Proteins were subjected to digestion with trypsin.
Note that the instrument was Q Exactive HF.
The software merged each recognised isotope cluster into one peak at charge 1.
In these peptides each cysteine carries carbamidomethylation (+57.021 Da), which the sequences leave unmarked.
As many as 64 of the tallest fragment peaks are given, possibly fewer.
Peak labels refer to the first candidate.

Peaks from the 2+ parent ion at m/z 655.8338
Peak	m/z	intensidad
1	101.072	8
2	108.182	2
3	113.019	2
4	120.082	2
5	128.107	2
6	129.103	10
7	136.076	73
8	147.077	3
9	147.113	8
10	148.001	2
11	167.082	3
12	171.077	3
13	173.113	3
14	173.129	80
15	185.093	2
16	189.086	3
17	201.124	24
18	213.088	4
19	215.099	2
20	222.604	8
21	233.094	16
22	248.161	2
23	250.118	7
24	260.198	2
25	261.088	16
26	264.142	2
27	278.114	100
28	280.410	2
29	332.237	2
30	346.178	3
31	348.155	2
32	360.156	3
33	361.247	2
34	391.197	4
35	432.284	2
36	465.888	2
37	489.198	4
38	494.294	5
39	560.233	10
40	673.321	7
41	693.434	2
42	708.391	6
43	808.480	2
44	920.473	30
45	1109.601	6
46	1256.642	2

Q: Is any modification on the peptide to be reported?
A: No modifications to list.

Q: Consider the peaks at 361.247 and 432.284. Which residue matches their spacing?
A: The spacing comes out at 71.037. That corresponds to alanine (A), residue mass 71.037.

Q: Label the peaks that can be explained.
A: 120.08 -> immonium F | 129.10 -> y1-H2O | 136.08 -> immonium Y | 147.11 -> y1 | 185.09 -> int. PD-CO | 213.09 -> int. PD | 248.16 -> y2 | 250.12 -> a2 | 261.09 -> b2-NH3 | 278.11 -> b2 | 348.16 -> int. FEA | 360.16 -> int. PDF | 361.25 -> y3 | 391.20 -> b3 | 432.28 -> y4 | 489.20 -> int. PDFE | 560.23 -> int. PDFEA | 673.32 -> int. PDFEAI | 708.39 -> y6 | 920.47 -> y8

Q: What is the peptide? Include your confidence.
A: YNIPDFEAITK
ID confidence: firm

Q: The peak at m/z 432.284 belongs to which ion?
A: The peak at m/z 432.284 is y4: the last 4 residues (AITK), charge 1+.

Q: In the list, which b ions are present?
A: b2 and b3.

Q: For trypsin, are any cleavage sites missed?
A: No missed cleavages.